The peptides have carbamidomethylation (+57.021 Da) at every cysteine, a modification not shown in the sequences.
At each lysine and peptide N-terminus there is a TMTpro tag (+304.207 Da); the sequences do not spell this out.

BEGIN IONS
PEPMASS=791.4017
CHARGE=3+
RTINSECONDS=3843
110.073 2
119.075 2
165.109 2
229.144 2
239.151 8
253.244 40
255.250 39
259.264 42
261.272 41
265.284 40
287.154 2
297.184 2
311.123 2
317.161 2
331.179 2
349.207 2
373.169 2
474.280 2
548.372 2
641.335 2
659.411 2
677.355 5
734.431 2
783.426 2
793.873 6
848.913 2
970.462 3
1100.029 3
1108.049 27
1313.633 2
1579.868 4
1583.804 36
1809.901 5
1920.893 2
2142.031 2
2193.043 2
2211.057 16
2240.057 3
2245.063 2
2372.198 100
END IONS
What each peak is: 548.372 [y2], 474.280 [y5²⁺], 1809.901 [y14], 677.355 [b4], 659.411 [y3-H2O], 2372.198 [precursor]
Proposed sequence: EEGGFQAGTEDNREPK (prob. 0.90)
Modifications: only the fixed ones | Chemical formula: C88[13C]14H160N24[15N]4O36 | Calculated monoisotopic mass: 2371.1901 Da | Bond coverage: 4 of 15

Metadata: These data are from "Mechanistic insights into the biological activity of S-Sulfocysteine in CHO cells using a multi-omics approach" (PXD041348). Origin (species): Cricetulus griseus. Enzymatic digestion was performed using trypsin. The experiment used timsTOF Pro as its mass spectrometer.